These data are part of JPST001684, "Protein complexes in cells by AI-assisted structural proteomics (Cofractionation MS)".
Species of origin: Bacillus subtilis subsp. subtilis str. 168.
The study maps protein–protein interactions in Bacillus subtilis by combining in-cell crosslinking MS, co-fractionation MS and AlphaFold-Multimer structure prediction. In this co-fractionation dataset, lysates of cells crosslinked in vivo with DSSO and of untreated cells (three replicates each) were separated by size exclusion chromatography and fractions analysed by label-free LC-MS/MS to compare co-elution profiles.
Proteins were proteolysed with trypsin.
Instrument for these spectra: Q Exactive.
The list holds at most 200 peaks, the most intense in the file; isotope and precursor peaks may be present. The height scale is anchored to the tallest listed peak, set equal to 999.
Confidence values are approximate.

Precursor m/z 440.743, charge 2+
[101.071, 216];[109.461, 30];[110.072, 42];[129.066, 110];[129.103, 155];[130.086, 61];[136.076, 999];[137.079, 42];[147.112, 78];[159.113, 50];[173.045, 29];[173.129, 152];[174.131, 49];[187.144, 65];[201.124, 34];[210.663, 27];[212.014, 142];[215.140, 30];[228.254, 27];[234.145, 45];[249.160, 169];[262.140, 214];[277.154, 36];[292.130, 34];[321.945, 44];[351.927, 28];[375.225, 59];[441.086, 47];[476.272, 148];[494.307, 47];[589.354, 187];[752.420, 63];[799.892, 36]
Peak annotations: y1 = 147.11, y2 = 262.14, y3 = 375.23, y4 = 476.27, y5 = 589.35, y6 = 752.42, b2 = 129.07, b3 = 292.13, y1-H2O = 129.10, y1-NH3 = 130.09, a2 = 101.07, internal LT-CO = 187.14, internal LT = 215.14, internal YL-CO = 249.16, internal YL = 277.15, imm. Y = 136.08, imm. Y isotope = 137.08
Candidates:
1. GAYLTLDK, very high
PTMs: none; Elemental formula: C40H65N9O13; Calculated monoisotopic mass: 879.4702 Da; Matched intensity: 76%; Bonds covered: 6 of 7; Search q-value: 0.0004; Source protein: Uncharacterized protein YlxR (ylxR, P32728); Precursor neutral mass: 879.471 Da; Stretches of unproven order: G1-A2